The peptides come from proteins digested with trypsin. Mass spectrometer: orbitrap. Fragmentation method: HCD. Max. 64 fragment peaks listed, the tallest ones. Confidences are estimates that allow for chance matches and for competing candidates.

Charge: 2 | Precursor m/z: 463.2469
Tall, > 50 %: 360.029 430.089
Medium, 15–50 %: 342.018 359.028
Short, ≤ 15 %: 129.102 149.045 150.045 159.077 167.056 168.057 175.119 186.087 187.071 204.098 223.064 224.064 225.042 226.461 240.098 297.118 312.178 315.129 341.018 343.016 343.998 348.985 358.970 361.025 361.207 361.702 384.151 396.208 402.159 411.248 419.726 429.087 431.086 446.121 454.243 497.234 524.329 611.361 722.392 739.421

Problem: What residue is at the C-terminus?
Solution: R (arginine).

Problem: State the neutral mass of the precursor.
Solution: Evaluating 2 × (m/z − 1.00728) gives 924.479 Da.

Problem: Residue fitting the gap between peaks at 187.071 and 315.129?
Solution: The peaks are 128.058 apart, matching glutamine (Q) with residue mass 128.059.

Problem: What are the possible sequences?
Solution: DAQSLHVR (0.98)

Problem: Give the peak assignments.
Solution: 159.077 -> a2, 175.119 -> y1, 187.071 -> b2, 297.118 -> b3-H2O, 315.129 -> b3, 361.207 -> y6-H2O²⁺, 361.702 -> y6-NH3²⁺, 384.151 -> b4-H2O, 402.159 -> b4, 411.248 -> y3, 454.243 -> precursor-H2O²⁺, 497.234 -> b5-H2O, 524.329 -> y4, 611.361 -> y5, 722.392 -> y6-NH3, 739.421 -> y6

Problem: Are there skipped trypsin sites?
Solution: Missed cleavages: none.

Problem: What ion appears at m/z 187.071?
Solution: m/z: 187.071 | Ion: b2 | Description: the first 2 residues (DA), charge 1+

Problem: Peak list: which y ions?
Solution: y1, y3, y4, y5 and y6.